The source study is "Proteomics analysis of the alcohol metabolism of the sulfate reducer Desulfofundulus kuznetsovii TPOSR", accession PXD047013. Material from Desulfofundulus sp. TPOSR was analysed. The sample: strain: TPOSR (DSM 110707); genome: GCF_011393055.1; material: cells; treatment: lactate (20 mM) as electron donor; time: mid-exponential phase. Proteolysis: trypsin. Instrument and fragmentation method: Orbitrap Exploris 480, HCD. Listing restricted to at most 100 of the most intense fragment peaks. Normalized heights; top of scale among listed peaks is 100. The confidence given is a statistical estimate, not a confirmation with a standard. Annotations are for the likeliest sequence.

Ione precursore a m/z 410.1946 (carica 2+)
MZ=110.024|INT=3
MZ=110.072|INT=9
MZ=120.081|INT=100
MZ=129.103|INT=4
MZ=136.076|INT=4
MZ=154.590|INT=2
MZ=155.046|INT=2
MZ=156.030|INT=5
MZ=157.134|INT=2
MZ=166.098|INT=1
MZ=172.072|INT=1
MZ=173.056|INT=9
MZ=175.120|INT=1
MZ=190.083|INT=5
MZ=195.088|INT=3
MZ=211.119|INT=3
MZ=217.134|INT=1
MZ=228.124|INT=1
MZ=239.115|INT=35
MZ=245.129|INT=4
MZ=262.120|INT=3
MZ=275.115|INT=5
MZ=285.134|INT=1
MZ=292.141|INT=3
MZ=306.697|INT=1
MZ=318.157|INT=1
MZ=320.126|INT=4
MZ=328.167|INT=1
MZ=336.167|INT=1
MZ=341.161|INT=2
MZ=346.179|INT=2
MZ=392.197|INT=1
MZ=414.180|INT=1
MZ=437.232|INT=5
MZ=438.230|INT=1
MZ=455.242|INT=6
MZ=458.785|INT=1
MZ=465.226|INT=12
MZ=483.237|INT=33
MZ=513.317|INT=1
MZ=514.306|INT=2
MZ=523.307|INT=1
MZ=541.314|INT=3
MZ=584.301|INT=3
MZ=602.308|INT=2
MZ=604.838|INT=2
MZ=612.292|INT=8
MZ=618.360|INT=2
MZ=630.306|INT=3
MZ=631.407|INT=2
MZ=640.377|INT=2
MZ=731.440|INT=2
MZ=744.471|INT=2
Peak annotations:
* 120.081 = imm F
* 239.115 = b2
* 483.237 = b4
* 465.226 = b4-H2O
* 173.056 = y2-NH3
* 110.072 = imm H
* 612.292 = b5-H2O
* 455.242 = a4
* 190.083 = y2
* 320.126 = y3-NH3
* 245.129 = internal PF
* 630.306 = b5
* 262.120 = internal FN
* 211.119 = a2
* 346.179 = internal TPF
* 602.308 = a5
* 217.134 = internal PF-CO
* 318.157 = b3-H2O
* 392.197 = internal PFF
* 336.167 = b3
* 172.072 = y2-H2O
* 328.167 = internal TPF-H2O
Best match: HTPFFNG
Match confidence: high, 85%
PTMs: none
Chemical formula: C39H50N10O10
Theoretical neutral mass: 818.3711 Da
Precursor error: +4.3 ppm
Share of listed intensity explained: 78%
Order taken from the database: H1-T2, N6-G7